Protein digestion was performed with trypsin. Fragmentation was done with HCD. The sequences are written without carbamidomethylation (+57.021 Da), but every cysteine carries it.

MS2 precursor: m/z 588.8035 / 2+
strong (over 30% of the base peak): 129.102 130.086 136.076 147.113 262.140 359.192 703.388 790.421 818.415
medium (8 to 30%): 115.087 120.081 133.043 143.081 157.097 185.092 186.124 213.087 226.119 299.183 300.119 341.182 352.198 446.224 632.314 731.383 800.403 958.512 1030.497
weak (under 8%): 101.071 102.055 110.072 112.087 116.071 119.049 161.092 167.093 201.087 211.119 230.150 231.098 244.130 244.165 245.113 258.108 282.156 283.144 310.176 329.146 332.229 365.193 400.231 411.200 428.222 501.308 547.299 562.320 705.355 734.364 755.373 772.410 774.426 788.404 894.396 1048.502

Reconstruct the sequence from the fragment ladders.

Precursor record: m/z 588.8035 | charge 2+ | neutral mass 1175.592 Da.

For the y series, read from the C-terminus and start from water plus a proton (19.018):
y1 147.113: +128.095 = K
y2 262.140: +115.027 = D
y3 359.192: +97.052 = P
y4 446.224: +87.032 = S
Whole peptide (MH+) minus the last y ion: 730.38 = an open gap

Start at 1.007 (a proton) and follow the b series from the N-terminus:
b2 143.081: +142.074 = perhaps A + A
b3 299.183: +156.102 = R
b4 428.222: +129.039 = E
b6 632.314: +204.092 = a gap consistent with F + G
b7 731.383: +99.069 = V
b8 818.415: +87.032 = S
b10 1030.497: +212.082 = a gap consistent with D + P
From the last b ion to the whole peptide (MH+ - H2O): 128.09 = K

Putting the steps together: [142.074 Da]RE[204.092 Da]VSPDK. This is not a full sequence.

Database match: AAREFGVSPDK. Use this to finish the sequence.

Gap 142.074 -> AA (142.074)
Gap 204.092 -> FG (204.090)
Whole peptide: calculated 1175.593 Da, measured 1175.592.

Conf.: 99%
Matched peaks: 129.102 = y1-18, 147.113 = y1, 359.192 = y3, 703.388 = a7, 818.415 = b8, 130.086 = y1-17, 790.421 = a8, 262.140 = y2, 213.087 = PD internal, 120.081 = immonium F, 800.403 = b8-18, 731.383 = b7, 632.314 = b6, 446.224 = y4, 185.092 = SP internal, 1030.497 = b10, 341.182 = y3-18, 299.183 = b3, 115.087 = a2, 143.081 = b2, 300.119 = SPD internal, 157.097 = GV internal, 244.130 = y2-18, 411.200 = b4-17, 102.055 = immonium E, 282.156 = b3-17, 428.222 = b4, 400.231 = a4, 245.113 = y2-17, 112.087 = immonium R-17